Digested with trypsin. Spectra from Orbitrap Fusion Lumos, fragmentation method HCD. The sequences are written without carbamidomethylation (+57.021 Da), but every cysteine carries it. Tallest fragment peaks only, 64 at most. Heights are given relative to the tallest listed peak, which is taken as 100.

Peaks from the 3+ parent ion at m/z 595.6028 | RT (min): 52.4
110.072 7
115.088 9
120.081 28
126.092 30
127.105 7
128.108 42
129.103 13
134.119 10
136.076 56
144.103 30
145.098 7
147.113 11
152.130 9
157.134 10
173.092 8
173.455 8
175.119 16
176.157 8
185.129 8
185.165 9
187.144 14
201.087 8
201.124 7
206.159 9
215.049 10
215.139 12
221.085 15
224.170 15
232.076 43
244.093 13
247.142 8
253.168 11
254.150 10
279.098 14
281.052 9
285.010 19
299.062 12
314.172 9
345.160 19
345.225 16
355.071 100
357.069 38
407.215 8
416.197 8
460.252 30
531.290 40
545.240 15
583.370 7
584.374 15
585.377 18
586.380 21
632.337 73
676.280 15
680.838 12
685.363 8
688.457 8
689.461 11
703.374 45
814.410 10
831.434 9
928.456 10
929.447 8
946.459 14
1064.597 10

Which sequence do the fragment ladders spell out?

The precursor is at m/z 595.6028, its charge is 3+, and its neutral mass is 1783.787 Da.

Beginning at water plus a proton (19.018), read the y ions from the C-terminus:
y1 175.119: +156.101 = R
y3 345.225: +170.106 = possibly A + V, or G + L/I (order not shown)
y4 460.252: +115.027 = D
y5 531.290: +71.038 = A
y6 632.337: +101.047 = T
y7 703.374: +71.037 = A
y8 831.434: +128.060 = Q
y9 946.459: +115.025 = D
How far from the last y ion to MH+? 838.33 = unidentified residues

The b series is read from the N-terminus and starts from a proton (1.007):
b2 232.076: +231.069 = possibly A + C(+57.02) (order not shown)
b3 345.160: +113.084 = L/I
b4 416.197: +71.037 = A
b5 545.240: +129.043 = E
b6 676.280: +131.040 = M

The complement of y 946.459 lies 163.06 from b 676.280: Y

Partial sequence: [231.069 Da]LAEMYDQATAD[170.106 Da]R. Leu and Ile weigh the same, so both are written L.

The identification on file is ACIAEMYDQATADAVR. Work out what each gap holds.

Gap 231.069 -> AC[+57.0215] (231.068)
Gap 170.106 -> AV (170.106)
Peptide mass: 1783.787 Da (calculated).

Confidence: firm
Peak annotations: {"y6": 632.337, "imm(Y)": 136.076, "y7": 703.374, "b2": 232.076, "y5": 531.290, "y4": 460.252, "b3": 345.160, "y1": 175.119, "y3": 345.225, "b5": 545.240, "b6": 676.280, "y9": 946.459, "y9-H2O": 928.456, "y8-NH3": 814.410, "y8": 831.434, "internal-IAE": 314.172, "y7-H2O": 685.363, "b4": 416.197, "y8-H2O++": 407.215}